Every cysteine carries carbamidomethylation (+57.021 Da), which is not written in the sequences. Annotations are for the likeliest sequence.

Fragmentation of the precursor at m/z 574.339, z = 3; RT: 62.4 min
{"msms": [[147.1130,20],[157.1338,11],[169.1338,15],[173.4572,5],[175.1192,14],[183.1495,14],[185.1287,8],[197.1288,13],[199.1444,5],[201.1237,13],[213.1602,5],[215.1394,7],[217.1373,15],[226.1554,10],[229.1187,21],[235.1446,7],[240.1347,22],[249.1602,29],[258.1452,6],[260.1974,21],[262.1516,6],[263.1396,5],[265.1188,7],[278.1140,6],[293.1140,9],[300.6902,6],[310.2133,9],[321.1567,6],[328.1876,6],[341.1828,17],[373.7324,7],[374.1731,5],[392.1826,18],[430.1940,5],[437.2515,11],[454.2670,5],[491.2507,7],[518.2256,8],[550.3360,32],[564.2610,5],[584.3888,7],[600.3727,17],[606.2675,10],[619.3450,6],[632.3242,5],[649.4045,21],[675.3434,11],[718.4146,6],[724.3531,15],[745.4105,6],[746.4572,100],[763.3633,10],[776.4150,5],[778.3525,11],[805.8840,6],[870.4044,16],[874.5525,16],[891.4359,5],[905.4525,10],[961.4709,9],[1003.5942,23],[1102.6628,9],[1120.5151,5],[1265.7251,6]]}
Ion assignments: y1 (175.1192) | b3-NH3 (310.2133) | y2-NH3 (321.1567) | internal VVE (328.1876) | y6²⁺ (373.7324) | internal VEY-H2O (374.1731) | internal VEY (392.1826) | y3 (437.2515) | internal VEKP (454.2670) | internal VVEY (491.2507) | y4 (550.3360) | b5 (619.3450) | y5 (649.4045) | b6 (718.4146) | y6 (746.4572) | y7 (874.5525) | y8 (1003.5942) | y9 (1102.6628) | y10 (1265.7251)
Putative IDs: {"KVVEYVEKPVIVYR": "very high, 99%"}
Matched intensity: 40%
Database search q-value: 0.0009
Neutral mass: 1719.995 Da
Peptide ends: one end was not made by the enzyme

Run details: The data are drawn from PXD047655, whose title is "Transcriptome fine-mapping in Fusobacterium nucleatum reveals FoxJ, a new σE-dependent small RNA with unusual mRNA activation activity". The sample derives from Fusobacterium nucleatum subsp. nucleatum ATCC 23726. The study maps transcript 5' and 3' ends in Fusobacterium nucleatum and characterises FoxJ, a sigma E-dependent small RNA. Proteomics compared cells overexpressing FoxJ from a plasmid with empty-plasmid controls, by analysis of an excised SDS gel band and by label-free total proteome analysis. Recorded for this sample: strain: ATCC 23726; material: cells; genome: NZ_CP028109.1. Digestion of the proteins employed trypsin. The instrument was Orbitrap Fusion, and the fragmentation method was HCD.